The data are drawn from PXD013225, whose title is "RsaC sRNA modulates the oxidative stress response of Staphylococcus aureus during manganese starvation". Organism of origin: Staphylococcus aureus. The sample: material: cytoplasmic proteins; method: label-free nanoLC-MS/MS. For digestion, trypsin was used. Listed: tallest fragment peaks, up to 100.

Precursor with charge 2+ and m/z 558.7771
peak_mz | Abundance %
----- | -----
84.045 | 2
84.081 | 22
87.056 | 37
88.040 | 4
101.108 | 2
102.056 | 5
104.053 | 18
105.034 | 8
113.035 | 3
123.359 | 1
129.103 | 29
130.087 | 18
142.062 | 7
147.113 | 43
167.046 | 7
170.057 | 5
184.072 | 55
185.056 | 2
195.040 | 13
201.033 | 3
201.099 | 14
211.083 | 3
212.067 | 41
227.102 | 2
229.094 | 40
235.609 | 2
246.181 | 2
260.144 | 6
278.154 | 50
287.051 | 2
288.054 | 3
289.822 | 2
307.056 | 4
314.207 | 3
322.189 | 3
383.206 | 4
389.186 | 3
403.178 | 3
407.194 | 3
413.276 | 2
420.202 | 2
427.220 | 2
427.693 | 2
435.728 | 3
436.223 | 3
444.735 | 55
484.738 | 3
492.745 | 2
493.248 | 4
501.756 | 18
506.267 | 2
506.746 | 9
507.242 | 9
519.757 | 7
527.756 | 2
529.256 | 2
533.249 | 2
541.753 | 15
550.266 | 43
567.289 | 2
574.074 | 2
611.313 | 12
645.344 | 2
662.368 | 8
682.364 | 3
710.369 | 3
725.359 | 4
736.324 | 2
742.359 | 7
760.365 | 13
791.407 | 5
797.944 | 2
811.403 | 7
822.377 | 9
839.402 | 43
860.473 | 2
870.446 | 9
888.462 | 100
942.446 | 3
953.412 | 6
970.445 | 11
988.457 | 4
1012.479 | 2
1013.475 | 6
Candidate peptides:
1. NNPERVEMK, near certain
Mods: none; Chemical formula: C45H77N15O16S; Calculated mass: 1115.5393 Da; Mass error: +0.3 ppm; Explained intensity: 75%; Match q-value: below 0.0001; Source protein: Large ribosomal subunit protein bL33A (rpmG1, P66227); Species: Staphylococcus aureus; Measured neutral mass: 1115.540 Da; Order not fixed by the main ion series: none
Peak assignments: immonium E-H2O (84.045), immonium K-NH3 (84.081), a1 (87.056), immonium K (101.108), immonium E (102.056), immonium M (104.053), y1-H2O (129.103), y1-NH3 (130.087), y1 (147.113), a2 (201.099), b2-H2O (211.083), b2-NH3 (212.067), PE internal (227.102), b2 (229.094), y2-H2O (260.144), y2 (278.154), PER internal (383.206), y3-H2O (389.186), y3 (407.194), b7++ (420.202), y7-H2O++ (435.728), y7-NH3++ (436.223), y7++ (444.735), y8-NH3++ (493.248), y8++ (501.756), y4 (506.267), p-NH3++ (550.266), PERVE internal (611.313), y5-NH3 (645.344), y5 (662.368), PERVEM internal (742.359), y6 (791.407), a7 (811.403), b7-NH3 (822.377), b7 (839.402), y7-H2O (870.446), y7 (888.462), a8 (942.446), b8-NH3 (953.412), b8 (970.445)